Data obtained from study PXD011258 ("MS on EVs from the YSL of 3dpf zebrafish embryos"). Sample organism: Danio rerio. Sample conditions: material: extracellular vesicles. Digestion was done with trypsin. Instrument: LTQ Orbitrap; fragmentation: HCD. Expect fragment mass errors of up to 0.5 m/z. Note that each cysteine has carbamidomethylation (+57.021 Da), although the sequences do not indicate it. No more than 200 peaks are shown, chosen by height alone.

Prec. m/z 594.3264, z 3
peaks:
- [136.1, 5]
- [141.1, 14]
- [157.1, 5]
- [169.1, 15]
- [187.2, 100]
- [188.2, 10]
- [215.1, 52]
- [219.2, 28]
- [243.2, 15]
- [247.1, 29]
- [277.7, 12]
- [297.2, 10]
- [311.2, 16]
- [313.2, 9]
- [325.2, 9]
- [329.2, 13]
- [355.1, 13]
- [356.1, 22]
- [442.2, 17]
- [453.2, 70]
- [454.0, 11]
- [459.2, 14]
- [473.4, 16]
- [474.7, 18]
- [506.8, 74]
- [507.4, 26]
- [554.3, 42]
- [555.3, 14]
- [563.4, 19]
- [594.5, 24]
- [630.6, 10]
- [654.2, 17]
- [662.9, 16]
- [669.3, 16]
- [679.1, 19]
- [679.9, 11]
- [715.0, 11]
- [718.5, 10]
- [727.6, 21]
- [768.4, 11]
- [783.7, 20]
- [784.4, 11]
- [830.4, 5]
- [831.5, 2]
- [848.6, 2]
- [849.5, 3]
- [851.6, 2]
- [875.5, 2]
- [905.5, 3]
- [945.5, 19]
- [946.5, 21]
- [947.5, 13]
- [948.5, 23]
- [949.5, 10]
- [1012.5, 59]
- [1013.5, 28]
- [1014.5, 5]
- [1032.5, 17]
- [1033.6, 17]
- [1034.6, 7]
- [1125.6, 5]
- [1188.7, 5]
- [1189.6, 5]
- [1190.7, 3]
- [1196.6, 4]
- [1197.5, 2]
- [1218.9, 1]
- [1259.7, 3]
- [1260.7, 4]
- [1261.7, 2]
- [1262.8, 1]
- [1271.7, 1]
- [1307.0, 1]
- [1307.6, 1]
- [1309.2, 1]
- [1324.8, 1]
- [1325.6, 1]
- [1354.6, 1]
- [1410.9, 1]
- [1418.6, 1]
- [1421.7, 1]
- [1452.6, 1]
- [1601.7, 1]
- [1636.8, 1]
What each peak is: 554.3 (y5); 277.7 (y5²⁺); 669.3 (y6 +N(+0.98)); 768.4 (y7 +V); 1012.5 (y9 +PM(+15.99)); 506.8 (y9²⁺); 1125.6 (y10 +L); 563.4 (y10²⁺); 1196.6 (y11 +A); 662.9 (y12²⁺ +Q); 727.6 (y13²⁺ +E); 783.7 (y14²⁺ +I); 215.1 (b2 +TI); 157.1 (y1-H2O); 718.5 (y13-H2O²⁺); 849.5 (b8-NH3); 187.2 (a2); 555.3 (y5 M+1); 1197.5 (y11 M+1)
Sequence: TIIEQALPM(+15.99)VN(+0.98)GPKPR
Match probability: 98%
Next best: none in contention
Mods: oxidation on M9 and deamidation on N11; Formula: C78H133N21O24S; Calculated mass: 1779.9553 Da; Precursor mass error: +1.2 ppm; Cleavages seen: 9 of 15; Source protein: Vitellogenin 2 (vtg2, Q1MTC4); Species: Danio rerio